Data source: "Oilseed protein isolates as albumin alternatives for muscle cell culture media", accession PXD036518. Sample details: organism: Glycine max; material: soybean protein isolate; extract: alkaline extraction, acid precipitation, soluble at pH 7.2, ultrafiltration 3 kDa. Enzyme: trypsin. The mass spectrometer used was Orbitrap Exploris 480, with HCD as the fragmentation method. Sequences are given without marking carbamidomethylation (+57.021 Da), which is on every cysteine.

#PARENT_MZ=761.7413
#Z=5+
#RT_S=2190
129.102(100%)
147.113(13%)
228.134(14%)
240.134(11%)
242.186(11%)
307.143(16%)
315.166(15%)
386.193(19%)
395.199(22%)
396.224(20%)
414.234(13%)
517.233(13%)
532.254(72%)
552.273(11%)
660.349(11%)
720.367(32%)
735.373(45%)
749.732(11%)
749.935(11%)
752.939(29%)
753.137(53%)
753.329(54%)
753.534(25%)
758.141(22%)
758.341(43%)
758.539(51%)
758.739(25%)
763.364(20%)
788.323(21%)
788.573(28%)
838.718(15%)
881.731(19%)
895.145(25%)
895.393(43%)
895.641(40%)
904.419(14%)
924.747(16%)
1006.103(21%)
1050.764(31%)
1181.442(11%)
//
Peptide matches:
- GGLSVIKPPTDEQQQRPQEEEEEEEDEKPQCK plus a calcium ion in place of two protons (+37.947 Da), site not determined (40%)
Neutral mass: 3803.670 Da
Fragment assignments: 129.102 y1-H2O, 147.113 y1, 228.134 b3, 307.143 y2, 315.166 b4, 386.193 y6-H2O^2+, 395.199 y6^2+, 396.224 b5-H2O, 414.234 b5, 517.233 y8^2+, 532.254 y4, 552.273 b11^2+, 660.349 y5, 758.141 precursor-H2O^5+, 758.341 precursor-NH3^5+, 758.539 precursor-NH3^5+ isotope, 758.739 precursor-NH3^5+ 2nd isotope, 838.718 b22^3+, 881.731 b23^3+, 904.419 y7, 924.747 b24^3+, 1006.103 b26^3+, 1050.764 y25^3+